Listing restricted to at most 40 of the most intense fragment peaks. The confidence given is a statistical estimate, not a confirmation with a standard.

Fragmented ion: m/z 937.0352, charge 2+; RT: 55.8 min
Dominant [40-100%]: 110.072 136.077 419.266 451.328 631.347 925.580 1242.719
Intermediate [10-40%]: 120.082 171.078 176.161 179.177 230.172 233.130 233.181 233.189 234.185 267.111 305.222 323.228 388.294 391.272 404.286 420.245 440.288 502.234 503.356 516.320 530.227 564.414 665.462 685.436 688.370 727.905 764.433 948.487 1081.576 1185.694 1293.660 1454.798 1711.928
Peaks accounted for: {"136.077": "Y immonium", "391.272": "a1", "419.266": "b1", "451.328": "y1", "516.320": "b2", "564.414": "y2", "631.347": "b3", "665.462": "y3", "688.370": "b4", "727.905": "y10^2+", "925.580": "y5", "948.487": "b6", "1185.694": "y7", "1242.719": "y8", "1454.798": "y10"}
Proposed peptides:
- [TMTpro]-NPN[Deamidated]GPYPYTLK[TMTpro], 99%
PTMs: a TMTpro tag on the N-terminus, deamidation on N3 and a TMTpro tag on K11 | Elemental formula: C75[13C]14H135N15[15N]4O24 | Calculated monoisotopic mass: 1872.0278 Da | Precursor error: +14.9 ppm | Intensity explained: 53% | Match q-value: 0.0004 | Protein match: Heterogeneous nuclear ribonucleoprotein L (Hnrnpl, Q8R081) | Location: 566-576 | Species: Mus musculus | Observed mass: 1872.056 Da | Order not shown by the fragments: P5-Y6, P7-Y8

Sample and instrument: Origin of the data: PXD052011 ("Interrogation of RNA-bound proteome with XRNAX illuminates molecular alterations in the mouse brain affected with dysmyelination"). Origin (species): Mus musculus. The sample: material: whole brain. Proteins were subjected to digestion with trypsin. Instrument: Q Exactive HF-X (fragmentation by HCD).